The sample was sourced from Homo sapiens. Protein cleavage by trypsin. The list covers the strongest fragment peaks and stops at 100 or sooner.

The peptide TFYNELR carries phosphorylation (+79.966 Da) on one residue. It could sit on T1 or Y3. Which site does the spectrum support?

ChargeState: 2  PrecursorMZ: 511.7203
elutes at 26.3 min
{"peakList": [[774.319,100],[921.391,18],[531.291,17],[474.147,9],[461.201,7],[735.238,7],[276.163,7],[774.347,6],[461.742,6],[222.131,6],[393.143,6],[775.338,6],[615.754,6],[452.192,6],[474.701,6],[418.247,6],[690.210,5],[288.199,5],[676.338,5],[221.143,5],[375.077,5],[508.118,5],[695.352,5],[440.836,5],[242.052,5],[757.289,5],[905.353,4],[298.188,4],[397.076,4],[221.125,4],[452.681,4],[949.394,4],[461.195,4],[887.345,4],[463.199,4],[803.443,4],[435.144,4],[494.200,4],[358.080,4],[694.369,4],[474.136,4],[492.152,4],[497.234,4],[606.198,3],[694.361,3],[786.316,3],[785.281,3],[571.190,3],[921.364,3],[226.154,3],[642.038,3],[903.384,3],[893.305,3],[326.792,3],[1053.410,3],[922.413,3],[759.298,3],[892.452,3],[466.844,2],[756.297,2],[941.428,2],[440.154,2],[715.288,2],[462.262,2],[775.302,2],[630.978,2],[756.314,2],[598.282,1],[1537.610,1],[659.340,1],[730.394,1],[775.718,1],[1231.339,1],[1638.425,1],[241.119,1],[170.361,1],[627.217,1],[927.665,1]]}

So it is Y3: TFY(ph)NELR. Putting the modification on Y3 matches y6++ at 461.195, y5+ at 774.319 and y6+ at 921.391; putting it on T1 does not.

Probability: 99%
Ion assignments: 288.199: y2+ +LR, 531.291: y4+ +NE, 774.319: y5+ +Y(ph), 921.391: y6+ +F, 461.195: y6++, 492.152: b3+ +TFY(ph), 606.198: b4+ +N, 735.238: b5+ +E, 756.314: y5-H2O+, 757.289: y5-NH3+, 903.384: y6-H2O+, 452.192: y6-H2O++, 452.681: y6-NH3++, 474.147: b3-H2O+, 221.125: a2+, 358.080: internal Y(ph)N